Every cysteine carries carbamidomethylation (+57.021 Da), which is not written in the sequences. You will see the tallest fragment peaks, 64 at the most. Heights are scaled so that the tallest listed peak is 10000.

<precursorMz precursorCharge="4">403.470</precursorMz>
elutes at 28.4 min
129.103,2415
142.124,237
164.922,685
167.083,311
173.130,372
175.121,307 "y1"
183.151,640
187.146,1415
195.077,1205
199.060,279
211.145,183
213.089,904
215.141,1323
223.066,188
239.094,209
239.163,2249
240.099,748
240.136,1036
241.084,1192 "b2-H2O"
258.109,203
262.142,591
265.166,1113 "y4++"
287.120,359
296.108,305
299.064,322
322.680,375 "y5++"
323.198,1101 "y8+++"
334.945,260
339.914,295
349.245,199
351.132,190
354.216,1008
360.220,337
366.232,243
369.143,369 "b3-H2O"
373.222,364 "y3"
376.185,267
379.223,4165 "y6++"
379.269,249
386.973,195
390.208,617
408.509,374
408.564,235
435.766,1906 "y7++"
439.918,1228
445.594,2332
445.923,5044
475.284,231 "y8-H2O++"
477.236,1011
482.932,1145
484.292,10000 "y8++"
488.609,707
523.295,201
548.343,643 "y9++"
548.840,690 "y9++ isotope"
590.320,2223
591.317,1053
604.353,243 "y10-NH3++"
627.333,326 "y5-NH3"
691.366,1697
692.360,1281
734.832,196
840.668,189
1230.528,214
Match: EEQEKPILDRPTR - firm
Modifications: none; Molecular formula: C68H115N21O24; Intensity explained: 37%; Bonds covered: 8 of 12; Taxon: Homo sapiens; Observed mass: 1609.851 Da; Order not shown by the fragments: E1-E4, P11-T12

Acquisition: Sample species: Homo sapiens. These are HCD spectra.